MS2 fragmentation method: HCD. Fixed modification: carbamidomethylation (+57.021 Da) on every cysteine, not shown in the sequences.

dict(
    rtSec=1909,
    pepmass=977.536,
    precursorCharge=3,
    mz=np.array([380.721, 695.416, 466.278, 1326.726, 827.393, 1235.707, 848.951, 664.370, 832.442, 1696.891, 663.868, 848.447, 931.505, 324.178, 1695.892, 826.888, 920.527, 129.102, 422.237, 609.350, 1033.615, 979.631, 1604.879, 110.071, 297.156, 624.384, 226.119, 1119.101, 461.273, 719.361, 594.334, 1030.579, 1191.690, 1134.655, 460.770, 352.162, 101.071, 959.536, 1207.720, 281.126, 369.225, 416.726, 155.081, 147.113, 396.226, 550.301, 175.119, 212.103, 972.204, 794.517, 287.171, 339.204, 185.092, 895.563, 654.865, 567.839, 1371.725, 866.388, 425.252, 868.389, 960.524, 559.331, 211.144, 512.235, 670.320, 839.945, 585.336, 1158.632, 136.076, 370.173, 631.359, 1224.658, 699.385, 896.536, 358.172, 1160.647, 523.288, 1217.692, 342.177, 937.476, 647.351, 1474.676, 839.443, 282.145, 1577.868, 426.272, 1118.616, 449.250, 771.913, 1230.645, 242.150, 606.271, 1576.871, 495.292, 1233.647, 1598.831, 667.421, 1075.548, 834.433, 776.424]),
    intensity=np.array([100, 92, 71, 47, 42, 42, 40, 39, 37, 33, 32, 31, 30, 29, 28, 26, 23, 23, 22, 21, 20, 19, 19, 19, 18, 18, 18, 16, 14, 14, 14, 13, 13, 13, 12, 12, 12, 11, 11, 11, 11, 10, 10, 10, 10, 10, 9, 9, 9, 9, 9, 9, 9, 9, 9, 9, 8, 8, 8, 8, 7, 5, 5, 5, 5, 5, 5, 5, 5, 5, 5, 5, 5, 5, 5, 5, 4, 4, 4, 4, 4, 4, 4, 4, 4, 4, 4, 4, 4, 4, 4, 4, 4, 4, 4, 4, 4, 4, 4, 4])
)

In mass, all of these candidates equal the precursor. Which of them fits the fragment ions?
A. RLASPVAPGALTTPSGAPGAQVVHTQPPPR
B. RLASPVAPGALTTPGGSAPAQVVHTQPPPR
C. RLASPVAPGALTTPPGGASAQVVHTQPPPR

Answer B: RLASPVAPGALTTPGGSAPAQVVHTQPPPR.

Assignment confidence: 99%
Fragment ions: 101.071 imm. Q, 110.071 imm. H, 155.081 internal PG, 175.119 y1, 185.092 internal SP, 212.103 internal PGG, 226.119 internal QP, 242.150 internal GAL, 297.156 internal PAQ, 339.204 b7-H2O²⁺, 369.225 y3, 370.173 internal PGGSA, 396.226 internal PAQV, 416.726 y7²⁺, 422.237 internal PVAPG, 425.252 b9²⁺, 449.250 y4-NH3, 460.770 b10²⁺, 461.273 b10²⁺+i, 466.278 y4, 495.292 internal PAQVV, 559.331 b12-NH3²⁺, 567.839 b12²⁺, 594.334 y5, 609.350 b13-H2O²⁺, 624.384 b6, 654.865 y12-H2O²⁺, 663.868 y12²⁺, 664.370 y12²⁺+i, 667.421 a7, 695.416 b7, 699.385 y13²⁺, 832.442 y7, 839.443 y17-H2O²⁺, 839.945 y17-NH3²⁺, 848.447 y17²⁺, 848.951 y17²⁺+i, 920.527 b10, 931.505 y8, 1030.579 y9, 1033.615 b11, 1118.616 b24²⁺, 1134.655 b12, 1158.632 y10, 1207.720 a13, 1217.692 b13-H2O, 1224.658 b26-NH3²⁺, 1235.707 b13, 1326.726 y12, 1576.871 a18, 1577.868 a18+i, 1598.831 y16, 1604.879 b18, 1695.892 y17, 1696.891 y17+i